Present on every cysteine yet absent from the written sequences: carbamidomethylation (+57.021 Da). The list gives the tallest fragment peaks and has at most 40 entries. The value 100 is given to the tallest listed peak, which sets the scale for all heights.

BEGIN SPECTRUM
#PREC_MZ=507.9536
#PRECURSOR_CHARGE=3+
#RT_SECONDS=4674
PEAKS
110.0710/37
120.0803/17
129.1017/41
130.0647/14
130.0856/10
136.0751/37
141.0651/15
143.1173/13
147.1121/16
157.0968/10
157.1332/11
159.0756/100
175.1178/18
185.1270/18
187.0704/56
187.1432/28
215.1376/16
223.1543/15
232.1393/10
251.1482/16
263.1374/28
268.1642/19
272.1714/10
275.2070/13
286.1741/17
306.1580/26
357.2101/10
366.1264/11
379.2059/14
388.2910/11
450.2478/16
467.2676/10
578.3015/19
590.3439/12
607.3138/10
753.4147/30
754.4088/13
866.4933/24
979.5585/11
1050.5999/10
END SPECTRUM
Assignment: DAATLALLYSDLKK - near certain, 99%
Mods: none | Bond coverage: 8 of 13 | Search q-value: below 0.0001 | Protein match: NFACT RNA-binding domain-containing protein (NITMOv2_3667, A0A0K2GGU2) | Location: 413-426 | Protein's organism: Nitrospira moscoviensis | Precursor neutral mass: 1520.839 Da
Explained peaks:
159.0756: a2
187.0704: b2
129.1017: y1-H2O
136.0751: Y immonium
753.4147: y6
866.4933: y7
268.1642: int. ATL-H2O
286.1741: int. ATL
147.1121: y1
275.2070: y2
590.3439: y5
388.2910: y3
366.1264: int. YSD
130.0856: y1-NH3
357.2101: int. DLK
1050.5999: y9

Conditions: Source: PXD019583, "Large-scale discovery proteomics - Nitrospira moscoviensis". The sample under study is from Nitrospira moscoviensis. Sample details: run type: fraction series; strain: M-1; genome: NZ_CP011801.1; material: cells; medium: NOB mineral salts medium with nitrite; setting: membrane bioreactor, steady state; extract: soluble protein fraction, high pH reversed-phase fractionated; fraction: high pH fraction 6. Cleaved with trypsin. Instrument used: Q Exactive.